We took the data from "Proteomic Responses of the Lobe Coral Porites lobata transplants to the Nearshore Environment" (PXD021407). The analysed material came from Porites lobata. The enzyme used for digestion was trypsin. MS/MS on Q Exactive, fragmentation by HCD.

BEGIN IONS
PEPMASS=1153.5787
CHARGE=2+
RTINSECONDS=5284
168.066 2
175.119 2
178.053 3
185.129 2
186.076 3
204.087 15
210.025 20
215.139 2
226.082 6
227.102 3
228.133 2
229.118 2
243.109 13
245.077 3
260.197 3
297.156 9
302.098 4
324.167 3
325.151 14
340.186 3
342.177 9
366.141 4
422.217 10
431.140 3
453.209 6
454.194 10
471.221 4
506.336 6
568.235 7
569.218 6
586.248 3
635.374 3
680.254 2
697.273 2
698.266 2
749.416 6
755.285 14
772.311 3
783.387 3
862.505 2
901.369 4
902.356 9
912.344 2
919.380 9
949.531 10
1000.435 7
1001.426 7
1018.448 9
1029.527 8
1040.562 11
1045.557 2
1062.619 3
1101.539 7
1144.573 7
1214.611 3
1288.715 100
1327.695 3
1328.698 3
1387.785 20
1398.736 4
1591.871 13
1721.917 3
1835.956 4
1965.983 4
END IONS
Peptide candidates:
* QNVEDEGFVPELSLNEFVIK (confidence 99%)
Elemental formula: C104H160N24O35
Precursor mass error: -2.1 ppm
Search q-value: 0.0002
Neutral mass: 2305.143 Da
Ions assigned: b2-NH3 226.082 | int PE 227.102 | int LN 228.133 | int VE 229.118 | b2 243.109 | int ED 245.077 | y2 260.197 | int DEG 302.098 | b3-H2O 324.167 | b3-NH3 325.151 | int PEL 340.186 | b3 342.177 | int EDEG 431.140 | b4-H2O 453.209 | b4-NH3 454.194 | b4 471.221 | y4 506.336 | b5-H2O 568.235 | b5-NH3 569.218 | b5 586.248 | y5 635.374 | b6-H2O 697.273 | b6-NH3 698.266 | y6 749.416 | b7-NH3 755.285 | b7 772.311 | y7 862.505 | b8-H2O 901.369 | b8-NH3 902.356 | b8 919.380 | y8 949.531 | b9-H2O 1000.435 | b9-NH3 1001.426 | b9 1018.448 | y9 1062.619 | parent-H2O^2 1144.573 | y11 1288.715 | y12 1387.785 | y14 1591.871 | y16 1835.956